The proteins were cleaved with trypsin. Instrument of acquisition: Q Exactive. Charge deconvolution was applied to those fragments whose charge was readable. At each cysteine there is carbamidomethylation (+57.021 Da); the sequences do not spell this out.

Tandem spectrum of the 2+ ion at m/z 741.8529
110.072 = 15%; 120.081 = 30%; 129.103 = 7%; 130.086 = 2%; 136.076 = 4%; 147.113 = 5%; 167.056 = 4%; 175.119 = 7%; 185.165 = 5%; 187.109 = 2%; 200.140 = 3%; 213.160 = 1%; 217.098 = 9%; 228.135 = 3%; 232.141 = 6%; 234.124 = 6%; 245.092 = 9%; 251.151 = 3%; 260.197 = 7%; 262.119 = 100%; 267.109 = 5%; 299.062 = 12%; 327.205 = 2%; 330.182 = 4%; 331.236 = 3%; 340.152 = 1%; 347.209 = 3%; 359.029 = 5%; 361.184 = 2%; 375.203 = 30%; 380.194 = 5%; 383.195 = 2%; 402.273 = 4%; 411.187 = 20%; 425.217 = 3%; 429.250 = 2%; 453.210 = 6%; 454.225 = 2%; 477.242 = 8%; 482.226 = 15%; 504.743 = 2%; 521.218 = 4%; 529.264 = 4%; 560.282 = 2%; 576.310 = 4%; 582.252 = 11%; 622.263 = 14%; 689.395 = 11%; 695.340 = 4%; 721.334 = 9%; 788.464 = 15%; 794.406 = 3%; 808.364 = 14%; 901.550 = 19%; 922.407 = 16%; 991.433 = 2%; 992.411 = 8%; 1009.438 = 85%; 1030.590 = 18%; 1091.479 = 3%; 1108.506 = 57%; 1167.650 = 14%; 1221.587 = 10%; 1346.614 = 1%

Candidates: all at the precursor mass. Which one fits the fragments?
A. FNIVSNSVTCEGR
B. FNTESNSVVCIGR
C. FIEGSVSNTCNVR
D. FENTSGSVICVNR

Option A, FNIVSNSVTCEGR. The b and y ions that match come to 13 for A, 4 for B, 1 for C and 1 for D.

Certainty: confident
Peak labels:
- 175.119: y1
- 232.141: y2
- 361.184: y3
- 521.218: y4
- 622.263: y5
- 721.334: y6
- 808.364: y7
- 922.407: y8
- 1009.438: y9
- 1108.506: y10
- 1221.587: y11
- 262.119: b2
- 375.203: b3
- 991.433: y9-H2O
- 992.411: y9-NH3
- 1091.479: y10-NH3
- 245.092: b2-NH3
- 234.124: a2
- 347.209: a3
- 185.165: IV-CO internal
- 187.109: VS internal
- 200.140: NI-CO internal
- 213.160: IV internal
- 228.135: NI internal
- 327.205: NIV internal
- 120.081: F immonium